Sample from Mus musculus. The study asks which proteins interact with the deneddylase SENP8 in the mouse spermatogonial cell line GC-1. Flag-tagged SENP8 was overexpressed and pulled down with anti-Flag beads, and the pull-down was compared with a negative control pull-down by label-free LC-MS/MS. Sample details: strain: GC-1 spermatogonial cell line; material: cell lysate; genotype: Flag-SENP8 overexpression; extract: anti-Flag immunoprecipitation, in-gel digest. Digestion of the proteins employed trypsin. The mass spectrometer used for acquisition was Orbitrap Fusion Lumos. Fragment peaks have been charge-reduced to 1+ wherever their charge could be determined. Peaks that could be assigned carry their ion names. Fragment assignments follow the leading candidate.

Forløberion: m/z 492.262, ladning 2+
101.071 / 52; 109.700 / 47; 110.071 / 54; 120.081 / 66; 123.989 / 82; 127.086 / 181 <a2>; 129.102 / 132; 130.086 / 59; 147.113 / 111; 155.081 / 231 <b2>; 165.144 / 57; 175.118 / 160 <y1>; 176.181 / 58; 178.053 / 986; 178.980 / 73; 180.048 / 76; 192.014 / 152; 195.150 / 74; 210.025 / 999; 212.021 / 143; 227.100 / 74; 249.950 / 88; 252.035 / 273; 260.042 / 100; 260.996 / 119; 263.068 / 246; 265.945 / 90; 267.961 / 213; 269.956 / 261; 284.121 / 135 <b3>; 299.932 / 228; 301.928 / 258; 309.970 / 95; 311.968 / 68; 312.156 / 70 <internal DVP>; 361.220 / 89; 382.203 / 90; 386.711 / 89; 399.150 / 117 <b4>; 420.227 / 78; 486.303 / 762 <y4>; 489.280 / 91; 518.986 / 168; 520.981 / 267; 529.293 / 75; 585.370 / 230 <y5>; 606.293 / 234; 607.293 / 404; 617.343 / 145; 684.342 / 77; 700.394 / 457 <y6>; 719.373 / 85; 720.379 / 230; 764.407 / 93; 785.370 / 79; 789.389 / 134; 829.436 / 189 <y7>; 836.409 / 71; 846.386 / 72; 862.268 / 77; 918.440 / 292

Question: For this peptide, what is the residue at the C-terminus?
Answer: Arginine [R].

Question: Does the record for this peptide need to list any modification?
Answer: No modifications to list.

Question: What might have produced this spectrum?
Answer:
  GPEDVPITR (confidence 99%)

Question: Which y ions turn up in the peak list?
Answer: y1, y4, y5, y6 and y7.